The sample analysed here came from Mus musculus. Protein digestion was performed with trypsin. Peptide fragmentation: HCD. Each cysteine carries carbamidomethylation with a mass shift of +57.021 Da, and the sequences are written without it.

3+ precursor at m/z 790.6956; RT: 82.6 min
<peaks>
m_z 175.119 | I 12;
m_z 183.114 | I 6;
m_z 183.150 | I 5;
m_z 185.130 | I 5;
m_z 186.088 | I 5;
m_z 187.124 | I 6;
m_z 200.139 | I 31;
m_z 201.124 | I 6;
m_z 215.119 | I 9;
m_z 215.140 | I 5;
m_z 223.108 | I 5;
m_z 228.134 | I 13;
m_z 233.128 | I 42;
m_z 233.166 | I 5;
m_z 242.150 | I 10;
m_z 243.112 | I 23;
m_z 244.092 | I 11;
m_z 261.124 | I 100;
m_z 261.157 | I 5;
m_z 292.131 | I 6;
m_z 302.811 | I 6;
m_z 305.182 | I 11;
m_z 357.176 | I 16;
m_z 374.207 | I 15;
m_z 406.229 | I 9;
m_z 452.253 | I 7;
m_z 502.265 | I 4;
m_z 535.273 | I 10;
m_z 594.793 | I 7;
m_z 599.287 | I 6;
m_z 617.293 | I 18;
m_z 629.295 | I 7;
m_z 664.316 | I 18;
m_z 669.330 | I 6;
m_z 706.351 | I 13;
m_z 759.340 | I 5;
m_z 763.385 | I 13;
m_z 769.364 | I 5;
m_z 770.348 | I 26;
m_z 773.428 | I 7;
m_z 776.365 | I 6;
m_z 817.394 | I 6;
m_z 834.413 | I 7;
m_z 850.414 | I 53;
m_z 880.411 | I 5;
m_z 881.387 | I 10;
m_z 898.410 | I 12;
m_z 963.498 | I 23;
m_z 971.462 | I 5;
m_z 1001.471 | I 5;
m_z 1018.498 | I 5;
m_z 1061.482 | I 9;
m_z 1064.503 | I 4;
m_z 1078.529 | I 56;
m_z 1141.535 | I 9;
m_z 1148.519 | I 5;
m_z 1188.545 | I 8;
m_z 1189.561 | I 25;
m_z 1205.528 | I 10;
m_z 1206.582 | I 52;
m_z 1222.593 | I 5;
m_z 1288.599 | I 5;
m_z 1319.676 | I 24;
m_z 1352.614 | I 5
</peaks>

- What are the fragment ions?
  305.182 = y3 +GTK, 452.253 = y4 +F, 599.287 = y5 +M(ox), 357.176 = y6^2 +N, 770.348 = y7 +G, 898.410 = y8 +Q, 1061.482 = y9 +Y, 1148.519 = y10 +S, 1205.528 = y11 +G, 1352.614 = y12 +F, 228.134 = b2 +NI, 629.295 = b6, 776.365 = b7 +F, 1018.498 = b9 +LE, 1222.593 = b11 +FG, 834.413 = y8-CH4SO, 880.411 = y8-H2O, 881.387 = y8-NH3, 1141.535 = y11-CH4SO, 1288.599 = y12-CH4SO, 759.340 = b7-NH3, 1001.471 = b9-NH3, 200.139 = a2, 769.364 = p-CH4SO^3, 292.131 = int. FGS

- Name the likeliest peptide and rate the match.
  NISANEFLEFGSYQGNM(ox)FGTK, 99%

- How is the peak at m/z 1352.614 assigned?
  The peak at m/z 1352.614 belongs to y12, i.e. the last 12 residues (FGSYQGNMFGTK), charge 1+.